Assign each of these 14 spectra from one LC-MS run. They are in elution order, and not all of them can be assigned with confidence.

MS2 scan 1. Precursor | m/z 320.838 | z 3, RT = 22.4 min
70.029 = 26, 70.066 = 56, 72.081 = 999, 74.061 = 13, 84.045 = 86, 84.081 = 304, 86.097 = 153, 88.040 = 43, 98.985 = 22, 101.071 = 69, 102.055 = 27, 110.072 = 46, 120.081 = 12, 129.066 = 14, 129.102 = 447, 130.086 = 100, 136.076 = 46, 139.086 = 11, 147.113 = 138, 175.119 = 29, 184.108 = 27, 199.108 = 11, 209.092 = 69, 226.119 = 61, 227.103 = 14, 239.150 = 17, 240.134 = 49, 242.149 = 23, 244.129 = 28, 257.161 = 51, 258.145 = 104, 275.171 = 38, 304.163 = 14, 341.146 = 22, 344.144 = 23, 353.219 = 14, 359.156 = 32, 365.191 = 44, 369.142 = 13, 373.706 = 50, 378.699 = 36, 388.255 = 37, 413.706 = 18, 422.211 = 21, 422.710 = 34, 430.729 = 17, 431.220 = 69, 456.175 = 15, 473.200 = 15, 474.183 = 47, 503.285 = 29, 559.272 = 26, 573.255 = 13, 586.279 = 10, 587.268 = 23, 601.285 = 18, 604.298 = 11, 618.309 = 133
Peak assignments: 147.113 y1 +K, 74.061 y1++, 275.171 y2 +Q, 388.255 y3 +I, 244.129 b2 +DK, 359.156 b3 +D, 474.183 b4 +D, 573.255 b5 +V, 129.102 y1-H2O, 130.086 y1-NH3, 257.161 y2-H2O, 258.145 y2-NH3, 226.119 b2-H2O, 227.103 b2-NH3, 341.146 b3-H2O, 456.175 b4-H2O, 88.040 a1, 242.149 int(IQ), 72.081 Imm-V, 84.045 Imm-Q-NH3, 84.081 Imm-K-NH3, 86.097 Imm-L/I, 101.071 Imm-Q
Peptide matches: {"DKDDVIQK": "high, 90%"}
Calculated monoisotopic mass: 959.4924 Da

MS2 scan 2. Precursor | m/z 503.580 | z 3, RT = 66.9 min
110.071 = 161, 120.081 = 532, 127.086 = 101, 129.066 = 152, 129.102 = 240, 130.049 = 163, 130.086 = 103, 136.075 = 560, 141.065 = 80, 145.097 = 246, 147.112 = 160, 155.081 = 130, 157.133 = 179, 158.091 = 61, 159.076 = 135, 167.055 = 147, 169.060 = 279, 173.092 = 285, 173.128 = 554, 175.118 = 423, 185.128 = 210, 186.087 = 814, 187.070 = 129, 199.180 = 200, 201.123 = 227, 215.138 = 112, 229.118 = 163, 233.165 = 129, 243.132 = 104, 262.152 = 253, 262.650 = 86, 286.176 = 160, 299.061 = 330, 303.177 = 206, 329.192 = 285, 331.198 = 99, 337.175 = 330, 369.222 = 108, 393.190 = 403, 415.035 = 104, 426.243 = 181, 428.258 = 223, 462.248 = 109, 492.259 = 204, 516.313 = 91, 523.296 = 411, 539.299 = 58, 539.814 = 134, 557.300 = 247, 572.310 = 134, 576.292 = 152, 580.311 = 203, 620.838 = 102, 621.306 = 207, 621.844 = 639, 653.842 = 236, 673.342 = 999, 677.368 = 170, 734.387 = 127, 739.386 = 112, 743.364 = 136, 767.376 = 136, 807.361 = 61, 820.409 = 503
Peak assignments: 175.118 y1 +R, 369.222 y3 +PP, 426.243 y4 +G, 523.296 y5 +P, 262.152 y5++, 580.311 y6 +G, 677.368 y7 +P, 734.387 y8 +G, 185.128 b2 +LA, 158.091 y1-NH3, 157.133 a2
Peptide matches: {"LALEEGC[Carbamidomethyl]GPGPGPPR isolated at M+2": "high, 90%"}
Calculated monoisotopic mass: 1505.7297 Da
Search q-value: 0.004

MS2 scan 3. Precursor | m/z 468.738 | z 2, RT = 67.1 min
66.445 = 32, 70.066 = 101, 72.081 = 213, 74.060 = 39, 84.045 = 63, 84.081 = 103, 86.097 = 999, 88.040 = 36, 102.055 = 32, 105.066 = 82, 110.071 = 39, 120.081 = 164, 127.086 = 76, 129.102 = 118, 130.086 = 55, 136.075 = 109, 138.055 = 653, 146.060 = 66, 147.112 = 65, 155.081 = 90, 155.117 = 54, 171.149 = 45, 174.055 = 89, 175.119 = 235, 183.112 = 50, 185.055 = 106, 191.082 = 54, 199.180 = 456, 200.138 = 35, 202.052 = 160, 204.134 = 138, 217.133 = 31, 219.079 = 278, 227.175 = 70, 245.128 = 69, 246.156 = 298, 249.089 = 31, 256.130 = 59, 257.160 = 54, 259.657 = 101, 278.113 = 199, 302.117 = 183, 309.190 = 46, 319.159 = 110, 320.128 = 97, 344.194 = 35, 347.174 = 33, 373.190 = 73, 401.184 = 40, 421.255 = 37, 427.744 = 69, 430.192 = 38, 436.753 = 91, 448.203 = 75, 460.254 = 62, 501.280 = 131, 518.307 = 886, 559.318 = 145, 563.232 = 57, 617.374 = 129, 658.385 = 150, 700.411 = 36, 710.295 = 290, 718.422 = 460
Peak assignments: 147.112 y1 +K, 204.134 y2 +G, 319.159 y3 +N[Deamidated], 448.203 y4 +E, 563.232 y5 +D, 710.295 y6 +F, 227.175 b2 +LI, 129.102 y1-H2O, 130.086 y1-NH3, 430.192 y4-H2O, 199.180 a2, 84.045 Imm-E-H2O, 84.081 Imm-K-NH3, 86.097 Imm-L/I, 88.040 Imm-D, 102.055 Imm-E, 120.081 Imm-F
Peptide matches: {"LIFDEN[Deamidated]GK": "high, 95%"}
Calculated monoisotopic mass: 935.4600 Da
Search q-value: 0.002

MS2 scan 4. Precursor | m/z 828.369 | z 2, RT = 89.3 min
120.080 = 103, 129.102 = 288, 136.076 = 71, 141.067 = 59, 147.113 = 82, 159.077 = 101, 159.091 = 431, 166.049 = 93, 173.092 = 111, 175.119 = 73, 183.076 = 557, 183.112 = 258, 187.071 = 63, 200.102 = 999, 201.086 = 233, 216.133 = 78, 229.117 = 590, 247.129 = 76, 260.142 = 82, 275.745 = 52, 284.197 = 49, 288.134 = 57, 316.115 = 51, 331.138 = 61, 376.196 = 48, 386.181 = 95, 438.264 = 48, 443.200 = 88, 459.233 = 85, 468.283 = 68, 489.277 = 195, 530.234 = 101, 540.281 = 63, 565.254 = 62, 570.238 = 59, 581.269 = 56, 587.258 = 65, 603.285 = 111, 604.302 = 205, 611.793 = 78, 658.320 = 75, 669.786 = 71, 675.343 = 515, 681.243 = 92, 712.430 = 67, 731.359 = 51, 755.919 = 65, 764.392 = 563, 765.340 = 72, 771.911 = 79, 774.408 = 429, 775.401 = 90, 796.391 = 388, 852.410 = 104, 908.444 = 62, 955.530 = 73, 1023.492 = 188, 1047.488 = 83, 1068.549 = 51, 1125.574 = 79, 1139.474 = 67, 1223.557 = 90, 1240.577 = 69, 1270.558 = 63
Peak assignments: 247.129 y2 +EV, 1270.558 y12, 200.102 b2 +AQ, 386.181 b3 +W, 443.200 b4 +G, 530.234 b5 +S, 658.320 b6 +K, 1223.557 b11, 669.786 b12++ +D, 229.117 y2-H2O, 183.076 b2-NH3, 1125.574 b11-H3PO4, 1240.577 b12-H3PO4, 316.115 int(DAE), 331.138 int(WGS), 459.233 int(WGSK), 681.243 int(PS[Phospho]TSLD), 159.091 Imm-W
Peptide matches: {"AQWGSKPS[Phospho]TSLDAEV": "low, 60%", "AQWGSKPSTS[Phospho]LDAEV": "very low, 20%", "AQWGSKPST[Phospho]SLDAEV": "very low, 15%"}
Positional isomers that this scan does not fully resolve.

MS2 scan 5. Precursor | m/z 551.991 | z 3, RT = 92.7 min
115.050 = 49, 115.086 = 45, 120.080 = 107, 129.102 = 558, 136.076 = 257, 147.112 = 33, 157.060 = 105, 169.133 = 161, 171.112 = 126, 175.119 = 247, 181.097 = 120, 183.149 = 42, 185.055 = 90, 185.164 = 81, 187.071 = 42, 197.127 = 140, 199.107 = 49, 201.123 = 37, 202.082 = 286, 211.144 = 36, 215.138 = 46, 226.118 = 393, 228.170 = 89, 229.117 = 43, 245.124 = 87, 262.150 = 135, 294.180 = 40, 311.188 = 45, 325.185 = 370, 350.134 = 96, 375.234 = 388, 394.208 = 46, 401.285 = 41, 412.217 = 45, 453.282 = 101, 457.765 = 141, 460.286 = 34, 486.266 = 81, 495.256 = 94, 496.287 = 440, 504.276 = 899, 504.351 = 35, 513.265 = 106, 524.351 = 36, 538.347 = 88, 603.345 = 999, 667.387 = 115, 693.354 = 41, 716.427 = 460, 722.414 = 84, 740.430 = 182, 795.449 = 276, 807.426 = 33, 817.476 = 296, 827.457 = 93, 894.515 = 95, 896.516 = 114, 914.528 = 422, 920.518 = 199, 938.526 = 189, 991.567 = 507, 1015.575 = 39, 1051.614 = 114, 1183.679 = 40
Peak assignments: 175.119 y1 +R, 262.150 y2 +S, 504.276 y4 +E[Methyl]V, 603.345 y5 +V, 716.427 y6 +L, 817.476 y7 +T, 914.528 y8 +P, 457.765 y8++, 1015.575 y9 +T, 228.170 b2 +KV, 453.282 b4 +PQ, 740.430 b7 +VST, 938.526 b9 +PT, 1051.614 b10 +L, 245.124 y2-NH3, 486.266 y4-H2O, 896.516 y8-H2O, 211.144 b2-NH3, 311.188 b6-H2O++, 722.414 b7-H2O, 920.518 b9-H2O, 169.133 int(VP-CO), 171.112 int(TP-CO), 181.097 int(TP-H2O), 197.127 int(VP), 199.107 int(TP), 215.138 int(TL), 226.118 int(PQ), 325.185 int(VPQ), 412.217 int(PQVS), 513.265 int(PQVST)
Peptide matches: {"KVPQVSTPTLVE[Methyl]VSR": "very low, 25%"}

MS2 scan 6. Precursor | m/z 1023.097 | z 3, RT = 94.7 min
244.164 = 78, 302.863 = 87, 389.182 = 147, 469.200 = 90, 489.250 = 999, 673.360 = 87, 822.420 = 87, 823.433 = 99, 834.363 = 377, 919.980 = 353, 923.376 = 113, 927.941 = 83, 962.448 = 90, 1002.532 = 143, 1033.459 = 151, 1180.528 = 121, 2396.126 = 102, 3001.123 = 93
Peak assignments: 489.250 y4, 834.363 y7 +SEE, 1033.459 y9 +AQ, 1180.528 y10 +F, 923.376 b9, 469.200 b5-H2O
Peptide matches: {"EGTQASEGYFSQSQEEEFAQSEEPC[Propionamide]AK": "low, 40%"}

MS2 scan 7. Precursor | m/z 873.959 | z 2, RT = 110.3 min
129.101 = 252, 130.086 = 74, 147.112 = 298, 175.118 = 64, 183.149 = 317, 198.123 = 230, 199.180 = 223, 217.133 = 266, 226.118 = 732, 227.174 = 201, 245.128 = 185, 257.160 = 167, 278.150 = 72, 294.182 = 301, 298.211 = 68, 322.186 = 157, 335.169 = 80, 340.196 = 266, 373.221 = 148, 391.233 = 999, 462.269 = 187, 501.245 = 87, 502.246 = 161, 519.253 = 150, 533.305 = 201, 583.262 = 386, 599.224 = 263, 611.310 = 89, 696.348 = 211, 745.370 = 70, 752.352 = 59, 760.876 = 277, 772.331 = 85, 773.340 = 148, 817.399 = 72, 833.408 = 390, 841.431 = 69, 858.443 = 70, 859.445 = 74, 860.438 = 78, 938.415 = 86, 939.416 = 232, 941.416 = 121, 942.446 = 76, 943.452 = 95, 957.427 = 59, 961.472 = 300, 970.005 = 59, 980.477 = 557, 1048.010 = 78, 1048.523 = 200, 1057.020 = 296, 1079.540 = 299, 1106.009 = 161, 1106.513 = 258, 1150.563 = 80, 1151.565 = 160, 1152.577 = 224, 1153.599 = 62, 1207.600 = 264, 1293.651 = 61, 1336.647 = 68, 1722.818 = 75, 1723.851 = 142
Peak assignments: 175.118 y1 +R, 322.186 y2 +F, 583.262 y4 +SC[Propionamide], 696.348 y5 +I, 833.408 y6 +H, 980.477 y7 +F, 1079.540 y8 +V, 1207.600 y9 +Q, 760.876 y12++ +ANQ, 227.174 b2 +LL, 298.211 b3 +A, 752.352 y12-NH3++, 199.180 a2
Peptide matches: {"LLANQQVFHISC[Propionamide]FR": "moderate, 75%"}

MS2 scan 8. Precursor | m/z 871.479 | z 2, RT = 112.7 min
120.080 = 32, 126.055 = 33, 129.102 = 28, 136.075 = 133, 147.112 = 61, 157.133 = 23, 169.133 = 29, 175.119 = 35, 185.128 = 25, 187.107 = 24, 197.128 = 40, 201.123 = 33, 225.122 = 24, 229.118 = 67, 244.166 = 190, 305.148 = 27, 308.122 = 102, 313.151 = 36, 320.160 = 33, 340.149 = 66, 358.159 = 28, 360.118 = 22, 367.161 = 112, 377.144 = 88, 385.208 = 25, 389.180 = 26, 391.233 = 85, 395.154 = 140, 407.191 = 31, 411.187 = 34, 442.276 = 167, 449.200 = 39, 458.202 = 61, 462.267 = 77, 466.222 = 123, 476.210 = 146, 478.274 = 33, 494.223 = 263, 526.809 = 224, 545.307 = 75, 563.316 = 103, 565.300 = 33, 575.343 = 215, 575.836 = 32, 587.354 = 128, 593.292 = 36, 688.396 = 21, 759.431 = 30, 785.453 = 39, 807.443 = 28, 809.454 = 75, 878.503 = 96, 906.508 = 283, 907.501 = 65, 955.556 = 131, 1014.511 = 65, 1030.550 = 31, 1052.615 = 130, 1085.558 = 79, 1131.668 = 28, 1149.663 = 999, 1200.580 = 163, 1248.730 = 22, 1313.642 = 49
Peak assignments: 147.112 y1 +K, 244.166 y2 +P, 587.354 y5 +PFV, 688.396 y6 +T, 759.431 y7 +A, 955.556 y9 +PV, 1052.615 y10 +P, 526.809 y10++, 1149.663 y11 +P, 575.343 y11++, 1248.730 y12 +V, 187.107 b2 +VS, 494.223 b5 +SGY, 593.292 b6 +V, 129.102 y1-H2O, 313.151 b4-H2O, 476.210 b5-H2O, 565.300 a6, 169.133 int(VP-CO), 197.128 int(VP), 308.122 int(SGY), 320.160 int(GYV), 391.233 int(VPPP), 395.154 int(SSGY), 407.191 int(SGYV), 462.267 int(PPPVA), 563.316 int(PPPVAT), 120.080 Imm-F, 136.075 Imm-Y
Peptide matches: {"VSSGYVPPPVATPFVPK": "very high, 98%"}
Calculated monoisotopic mass: 1740.9451 Da
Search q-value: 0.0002

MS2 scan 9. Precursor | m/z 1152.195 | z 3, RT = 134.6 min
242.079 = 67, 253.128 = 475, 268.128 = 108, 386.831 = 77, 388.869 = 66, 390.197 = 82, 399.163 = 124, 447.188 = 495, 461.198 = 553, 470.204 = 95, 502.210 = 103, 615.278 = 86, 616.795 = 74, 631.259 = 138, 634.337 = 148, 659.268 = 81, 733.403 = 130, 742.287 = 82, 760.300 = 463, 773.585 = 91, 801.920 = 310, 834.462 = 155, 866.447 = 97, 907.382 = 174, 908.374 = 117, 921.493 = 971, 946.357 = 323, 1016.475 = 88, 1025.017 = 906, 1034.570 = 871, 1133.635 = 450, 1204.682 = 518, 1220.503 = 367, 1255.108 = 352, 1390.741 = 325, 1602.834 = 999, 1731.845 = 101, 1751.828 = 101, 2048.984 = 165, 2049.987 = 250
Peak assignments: 253.128 y2 +PH, 634.337 y5 +RPQ, 733.403 y6 +V, 834.462 y7 +T, 921.493 y8 +S, 1034.570 y9 +I, 1133.635 y10 +V, 1204.682 y11 +A, 1390.741 y12 +W, 1602.834 y14 +PD, 801.920 y14++, 866.447 y15++ +E, 2048.984 y18 +PGY, 1025.017 y18++, 1255.108 y22++, 946.357 b9, 399.163 int(PDW), 447.188 int(PGYE), 461.198 int(PTFD), 470.204 int(PDWA), 502.210 int(PSTSE), 615.278 int(PTFDPG), 659.268 int(PGYEPD), 2049.987 y18 isotope
Peptide matches: {"GEPSTSEEEPTFDPGYEPDWAVISTVRPQPH": "high, 90%"}
Calculated monoisotopic mass: 3453.5637 Da
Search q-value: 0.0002
Termini: one end was not made by the enzyme

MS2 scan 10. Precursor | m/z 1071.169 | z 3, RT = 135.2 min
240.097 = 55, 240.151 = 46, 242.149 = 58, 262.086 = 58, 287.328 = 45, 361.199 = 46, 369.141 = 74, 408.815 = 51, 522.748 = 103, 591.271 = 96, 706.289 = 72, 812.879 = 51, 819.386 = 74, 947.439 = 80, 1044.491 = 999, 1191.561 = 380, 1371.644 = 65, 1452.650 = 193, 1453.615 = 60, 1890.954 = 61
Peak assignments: 591.271 y5, 706.289 y6 +D, 819.386 y7 +L, 947.439 y8 +Q, 1044.491 y9 +P, 522.748 y9++, 1191.561 y10 +F, 1452.650 y12 +NM[Oxidation], 240.097 b2-NH3, 369.141 b3-NH3, 1371.644 b11-NH3, 242.149 int(LQ), 262.086 int(NM[Oxidation])
Peptide matches: {"QQEFEQKEEVLQELNM[Oxidation]FPQLDDEATR isolated at M+1": "high, 90%"}
Calculated monoisotopic mass: 3209.4823 Da
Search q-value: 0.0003

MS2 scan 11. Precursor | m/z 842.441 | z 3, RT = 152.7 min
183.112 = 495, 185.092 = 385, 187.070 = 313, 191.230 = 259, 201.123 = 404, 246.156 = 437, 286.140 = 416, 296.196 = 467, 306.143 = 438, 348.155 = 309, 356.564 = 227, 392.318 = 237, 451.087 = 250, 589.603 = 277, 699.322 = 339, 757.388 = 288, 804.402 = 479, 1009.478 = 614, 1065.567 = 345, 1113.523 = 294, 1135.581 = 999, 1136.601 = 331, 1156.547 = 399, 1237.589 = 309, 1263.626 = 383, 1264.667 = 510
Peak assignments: 699.322 y6, 1009.478 y9 +PNV, 1156.547 y10 +F, 187.070 b2 +DA, 286.140 b3 +V
Peptide matches: {"DAVLTVLTAQGVSIFPNVHQDGSR isolated at M+1": "low, 50%", "DAVLTVLTAQ[Deamidated]GVSIFPNVHQDGSR": "very low, 10%"}
Either deamidation, or the instrument picked a heavier isotope.

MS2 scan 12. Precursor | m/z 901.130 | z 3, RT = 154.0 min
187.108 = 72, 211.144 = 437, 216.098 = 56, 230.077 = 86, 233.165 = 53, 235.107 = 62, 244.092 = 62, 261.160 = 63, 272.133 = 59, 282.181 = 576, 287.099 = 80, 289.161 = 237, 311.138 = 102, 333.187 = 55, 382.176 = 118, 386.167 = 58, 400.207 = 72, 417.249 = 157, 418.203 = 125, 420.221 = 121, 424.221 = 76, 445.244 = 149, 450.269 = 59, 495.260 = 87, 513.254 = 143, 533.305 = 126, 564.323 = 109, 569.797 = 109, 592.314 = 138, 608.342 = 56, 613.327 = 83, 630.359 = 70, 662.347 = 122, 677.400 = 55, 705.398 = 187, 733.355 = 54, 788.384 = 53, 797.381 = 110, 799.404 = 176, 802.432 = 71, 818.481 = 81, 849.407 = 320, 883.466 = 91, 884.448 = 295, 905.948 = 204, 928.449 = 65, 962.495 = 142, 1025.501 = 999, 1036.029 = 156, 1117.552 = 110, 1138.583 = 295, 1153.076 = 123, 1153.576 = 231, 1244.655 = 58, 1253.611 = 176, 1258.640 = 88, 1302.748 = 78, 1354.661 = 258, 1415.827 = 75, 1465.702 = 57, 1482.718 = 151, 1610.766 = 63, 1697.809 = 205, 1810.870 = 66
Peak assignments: 333.187 y3 +SAR, 420.221 y4 +S, 533.305 y5 +L, 662.347 y6 +E, 799.404 y7 +H, 400.207 y7++, 928.449 y8 +E, 1025.501 y9 +P, 513.254 y9++, 1138.583 y10 +L, 569.797 y10++, 1253.611 y11 +D, 1354.661 y12 +T, 1482.718 y13 +Q, 1610.766 y14 +Q, 1697.809 y15 +S, 849.407 y15++, 905.948 y16++ +L, 962.495 y17++ +L, 1036.029 y18++ +F, 1117.552 y19++ +Y, 1153.076 y20++ +A, 187.108 b2 +SV, 1465.702 y13-NH3, 733.355 y13-NH3++, 797.381 y14-NH3++, 450.269 b5-H2O, 211.144 int(PL), 216.098 int(SQ), 233.165 int(FL-CO), 235.107 int(AY), 261.160 int(FL), 282.181 int(PLA), 311.138 int(YF), 382.176 int(AYF), 424.221 int(YFL), 445.244 int(PLAY), 495.260 int(LAYF), 592.314 int(PLAYF), 705.398 int(PLAYFL), 1153.576 y20++ isotope
Peptide matches: {"SVPLAYFLLSQQTDLPEHELSSAR": "very high, 99%"}
Calculated monoisotopic mass: 2700.3759 Da
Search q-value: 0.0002
Termini: one end was not made by the enzyme

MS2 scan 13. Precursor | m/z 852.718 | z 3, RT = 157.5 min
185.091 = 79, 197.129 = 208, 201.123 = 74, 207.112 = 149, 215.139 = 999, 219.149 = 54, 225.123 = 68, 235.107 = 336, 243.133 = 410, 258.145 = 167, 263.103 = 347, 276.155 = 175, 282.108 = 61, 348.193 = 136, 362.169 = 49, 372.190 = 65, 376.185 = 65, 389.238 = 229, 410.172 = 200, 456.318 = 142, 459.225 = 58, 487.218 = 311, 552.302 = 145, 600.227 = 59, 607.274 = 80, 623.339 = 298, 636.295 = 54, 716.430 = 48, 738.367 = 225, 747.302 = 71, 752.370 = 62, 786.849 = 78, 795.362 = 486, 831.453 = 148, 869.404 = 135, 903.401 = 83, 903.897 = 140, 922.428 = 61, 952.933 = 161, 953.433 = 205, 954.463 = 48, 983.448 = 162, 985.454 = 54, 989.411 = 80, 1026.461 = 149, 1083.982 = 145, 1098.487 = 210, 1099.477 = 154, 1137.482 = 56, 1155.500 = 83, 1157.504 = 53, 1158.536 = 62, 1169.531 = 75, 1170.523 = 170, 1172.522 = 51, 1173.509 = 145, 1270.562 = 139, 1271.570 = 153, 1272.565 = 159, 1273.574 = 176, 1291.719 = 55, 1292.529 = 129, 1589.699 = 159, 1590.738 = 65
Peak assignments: 276.155 y2 +EK, 389.238 y3 +L, 552.302 y4 +Y, 623.339 y5 +A, 738.367 y6 +D, 869.404 y7 +M, 983.448 y8 +N, 1098.487 y9 +D, 1169.531 y10 +A, 1270.562 y11 +T, 903.401 y16++, 952.933 y17++ +V, 1026.461 y18++ +F, 1083.982 y19++ +D, 1157.504 y20++ +F, 243.133 b2 +EL, 989.411 b8, 1173.509 b10 +PS, 258.145 y2-H2O, 225.123 b2-H2O, 372.190 b3-H2O, 487.218 b4-H2O, 1155.500 b10-H2O, 215.139 a2, 185.091 int(PS), 201.123 int(VT), 207.112 int(AY-CO), 235.107 int(AY), 263.103 int(FD), 348.193 int(FVT), 362.169 int(DFV), 376.185 int(LFD), 410.172 int(FDF), 903.897 y16++ isotope, 953.433 y17++ isotope, 1271.570 y11 isotope, 1272.565 y11 2nd isotope, 1273.574 y11 3rd isotope
Peptide matches: {"ELFDFVTDPSITADNMDAYLEK, carrying a sodium ion in place of a proton (+21.982 Da) at an undetermined site": "high, 90%"}

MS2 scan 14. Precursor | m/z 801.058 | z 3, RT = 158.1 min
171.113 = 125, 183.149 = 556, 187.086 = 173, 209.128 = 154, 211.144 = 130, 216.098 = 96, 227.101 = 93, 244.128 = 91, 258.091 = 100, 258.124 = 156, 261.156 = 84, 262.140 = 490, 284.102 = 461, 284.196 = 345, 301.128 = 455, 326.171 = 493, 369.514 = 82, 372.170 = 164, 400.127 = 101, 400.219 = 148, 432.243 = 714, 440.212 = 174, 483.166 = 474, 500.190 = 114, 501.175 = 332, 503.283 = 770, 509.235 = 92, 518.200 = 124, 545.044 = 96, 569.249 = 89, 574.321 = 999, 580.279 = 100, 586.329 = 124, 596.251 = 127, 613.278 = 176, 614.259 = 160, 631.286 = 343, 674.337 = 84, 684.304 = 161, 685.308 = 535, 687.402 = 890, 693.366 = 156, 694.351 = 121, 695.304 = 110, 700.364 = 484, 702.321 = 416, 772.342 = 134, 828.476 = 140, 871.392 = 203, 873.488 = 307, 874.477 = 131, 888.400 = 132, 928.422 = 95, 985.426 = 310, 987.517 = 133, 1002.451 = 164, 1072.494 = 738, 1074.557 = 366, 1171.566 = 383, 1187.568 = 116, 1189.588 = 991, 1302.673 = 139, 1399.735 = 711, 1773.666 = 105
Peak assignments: 262.140 y2 +DK, 432.243 y4 +GL, 503.283 y5 +A, 574.321 y6 +A, 687.402 y7 +L, 873.488 y8 +W, 987.517 y9 +N, 1074.557 y10 +S, 1189.588 y11 +D, 1302.673 y12 +L, 1399.735 y13 +P, 700.364 y13++, 518.200 b4, 631.286 b5 +L, 702.321 b6 +A, 888.400 b7 +W, 1002.451 b8 +N, 244.128 y2-H2O, 1171.566 y11-H2O, 400.127 b3-NH3, 500.190 b4-H2O, 501.175 b4-NH3, 613.278 b5-H2O, 614.259 b5-NH3, 684.304 b6-H2O, 685.308 b6-NH3, 871.392 b7-NH3, 985.426 b8-NH3, 171.113 int(GL), 183.149 int(PL-CO), 211.144 int(PL), 216.098 int(NT), 258.124 int(AW), 301.128 int(WN), 326.171 int(PLD), 400.219 int(NTLA), 440.212 int(NPLD)
Peptide matches: {"QC[Propionamide]NTLAWNPLDSNWLAAGLDK": "moderate, 70%"}

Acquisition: Origin (species): Mus musculus. Experimental condition: strain: Pkd1 flox/flox; Pax8rtTA; TetOCre; material: primary kidney cell culture; extract: anti-Anks3 immunoprecipitate, 75 kDa gel band. The digestion used trypsin. MS instrument: Q Exactive Plus.